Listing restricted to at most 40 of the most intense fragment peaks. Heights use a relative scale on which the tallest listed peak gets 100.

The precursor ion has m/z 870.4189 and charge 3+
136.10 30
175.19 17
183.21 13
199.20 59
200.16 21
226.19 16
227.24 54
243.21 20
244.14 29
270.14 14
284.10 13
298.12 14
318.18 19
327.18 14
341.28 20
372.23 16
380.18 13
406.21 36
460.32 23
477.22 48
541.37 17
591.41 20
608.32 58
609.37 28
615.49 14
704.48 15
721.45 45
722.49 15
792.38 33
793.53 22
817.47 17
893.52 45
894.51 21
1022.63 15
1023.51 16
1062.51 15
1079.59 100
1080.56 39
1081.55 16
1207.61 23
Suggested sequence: LLLEGGAYVNEGDAQGETALMAAC(cam)R, probability 99%
PTMs: carbamidomethylation on C24 | Formula: C109H177N31O39S2 | Theoretical neutral mass: 2608.2261 Da | Error: +3.3 ppm | Explained intensity: 68% | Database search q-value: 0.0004 | Protein: Ankyrin repeat domain-containing protein 34A (Ankrd34a, Q5BJT1) | Position in protein: 23-47 | Precursor neutral mass: 2608.235 Da
Fragment annotation: 136.10: immonium Y | 175.19: y1+ | 199.20: a2+ | 227.24: b2+ | 318.18: y2-NH3+ | 406.21: y3+ | 460.32: y4-NH3+ | 477.22: y4+ | 608.32: y5+ | 609.37: y5+ M+1 | 721.45: y6+ | 722.49: y6+ M+1 | 792.38: y7+ | 817.47: b8+ | 893.52: y8+ | 894.51: y8+ M+1 | 1022.63: y9+ | 1079.59: y10+ | 1080.56: y10+ M+1 | 1207.61: y11+

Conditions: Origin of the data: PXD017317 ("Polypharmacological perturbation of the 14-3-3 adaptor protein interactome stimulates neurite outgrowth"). Source organism: Rattus norvegicus. enzyme=trypsin. Measurements were performed with Orbitrap Fusion as the instrument. Low-resolution MS/MS; allow 0.5 m/z on fragment masses.